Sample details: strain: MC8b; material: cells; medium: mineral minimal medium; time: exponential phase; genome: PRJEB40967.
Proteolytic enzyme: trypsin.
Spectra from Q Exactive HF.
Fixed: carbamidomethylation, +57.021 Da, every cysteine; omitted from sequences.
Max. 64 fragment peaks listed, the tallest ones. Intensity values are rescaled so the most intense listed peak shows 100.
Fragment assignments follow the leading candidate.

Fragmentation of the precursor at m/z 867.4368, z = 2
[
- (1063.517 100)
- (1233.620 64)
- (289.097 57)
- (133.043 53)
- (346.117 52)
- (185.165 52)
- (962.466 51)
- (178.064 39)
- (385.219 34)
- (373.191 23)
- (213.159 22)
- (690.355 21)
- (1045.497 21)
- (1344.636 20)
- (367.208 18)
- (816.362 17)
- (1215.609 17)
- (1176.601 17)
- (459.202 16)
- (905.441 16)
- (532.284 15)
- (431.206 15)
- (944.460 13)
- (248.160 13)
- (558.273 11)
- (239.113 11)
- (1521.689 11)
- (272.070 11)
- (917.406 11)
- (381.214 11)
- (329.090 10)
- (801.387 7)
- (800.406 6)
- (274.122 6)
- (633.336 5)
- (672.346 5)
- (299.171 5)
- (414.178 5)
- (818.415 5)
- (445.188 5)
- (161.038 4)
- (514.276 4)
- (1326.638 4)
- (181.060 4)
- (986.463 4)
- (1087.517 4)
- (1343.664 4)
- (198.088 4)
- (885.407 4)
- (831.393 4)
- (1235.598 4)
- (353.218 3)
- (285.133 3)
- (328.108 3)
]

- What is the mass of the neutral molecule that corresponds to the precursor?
  1732.859 Da. Working: subtract the proton mass 1.00728 from the m/z, then multiply by 2.

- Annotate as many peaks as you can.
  {"133.04": "immonium C(cam)", "185.17": "a2", "213.16": "b2", "239.11": "internal HT", "248.16": "y2", "274.12": "internal IC", "285.13": "internal FH", "289.10": "internal CQ", "299.17": "internal QGI", "346.12": "internal CQG", "367.21": "y3-H2O", "373.19": "b3", "385.22": "y3", "459.20": "internal ICQG", "514.28": "y4-H2O", "532.28": "y4", "558.27": "b5", "633.34": "y5", "672.35": "y6-H2O", "690.36": "y6", "800.41": "y7-H2O", "801.39": "y7-NH3", "818.42": "y7", "905.44": "y8", "944.46": "y9-H2O", "962.47": "y9", "1045.50": "y10-H2O", "1063.52": "y10", "1176.60": "y11", "1215.61": "y12-H2O", "1233.62": "y12", "1343.66": "y13-H2O"}

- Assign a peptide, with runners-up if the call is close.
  {"VICQGITGSQGTFHTK": "very high, 99%"}

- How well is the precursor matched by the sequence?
  The theoretical value, m/z 867.4356, yields a relative error of +1.4 ppm.

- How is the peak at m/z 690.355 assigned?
  The peak at m/z 690.355 belongs to y6, i.e. the last 6 residues (GTFHTK), charge 1+.